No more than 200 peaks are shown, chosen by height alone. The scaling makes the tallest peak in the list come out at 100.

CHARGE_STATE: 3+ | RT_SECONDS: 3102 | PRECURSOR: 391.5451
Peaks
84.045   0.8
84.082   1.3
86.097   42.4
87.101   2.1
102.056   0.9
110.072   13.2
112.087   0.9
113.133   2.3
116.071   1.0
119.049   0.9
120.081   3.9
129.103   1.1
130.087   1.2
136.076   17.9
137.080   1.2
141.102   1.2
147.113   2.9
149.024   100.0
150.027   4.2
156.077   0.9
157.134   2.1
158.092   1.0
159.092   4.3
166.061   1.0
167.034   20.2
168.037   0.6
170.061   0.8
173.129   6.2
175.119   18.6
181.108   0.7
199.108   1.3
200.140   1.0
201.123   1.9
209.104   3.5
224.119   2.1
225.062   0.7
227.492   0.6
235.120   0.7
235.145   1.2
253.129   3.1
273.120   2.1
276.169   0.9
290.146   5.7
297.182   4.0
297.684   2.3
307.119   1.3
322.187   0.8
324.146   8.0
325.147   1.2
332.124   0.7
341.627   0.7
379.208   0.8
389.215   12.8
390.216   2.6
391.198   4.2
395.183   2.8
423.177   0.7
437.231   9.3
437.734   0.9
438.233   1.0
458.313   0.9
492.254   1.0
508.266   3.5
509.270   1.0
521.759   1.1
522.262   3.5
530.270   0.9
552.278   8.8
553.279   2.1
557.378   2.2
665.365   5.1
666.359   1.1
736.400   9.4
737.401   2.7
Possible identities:
#1 LWHALYVDR: almost certain, 99%
Elemental formula: C56H81N15O13
Error: -0.3 ppm
Bonds covered: 7 of 8
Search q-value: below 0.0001
Precursor neutral mass: 1171.613 Da
Fragment assignments: 175.119 -> y1, 290.146 -> y2, 389.215 -> y3, 552.278 -> y4, 665.365 -> y5, 736.400 -> y6, 530.270 -> y8++, 437.231 -> b3, 508.266 -> b4, 158.092 -> y1-NH3, 273.120 -> y2-NH3, 521.759 -> y8-NH3++, 181.108 -> internal-HA-CO, 209.104 -> internal-HA, 322.187 -> internal-HAL, 324.146 -> internal-WH, 395.183 -> internal-WHA, 86.097 -> imm(L/I), 110.072 -> imm(H), 112.087 -> imm(R-NH3), 136.076 -> imm(Y), 159.092 -> imm(W), 87.101 -> imm(L/I) isotope, 137.080 -> imm(Y) isotope, 325.147 -> internal-WH isotope, 390.216 -> y3 isotope, 438.233 -> b3 isotope, 509.270 -> b4 isotope, 553.279 -> y4 isotope, 737.401 -> y6 isotope

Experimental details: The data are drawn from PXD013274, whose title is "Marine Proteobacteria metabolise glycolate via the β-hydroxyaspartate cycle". The biological material was derived from Paracoccus denitrificans PD1222. The sample: strain: PD1222; material: cells; time: mid-exponential phase; extract: SDS lysate, tryptic peptides (SP3). Proteins were cut into peptides with trypsin. Tandem mass spectra were obtained on Q Exactive.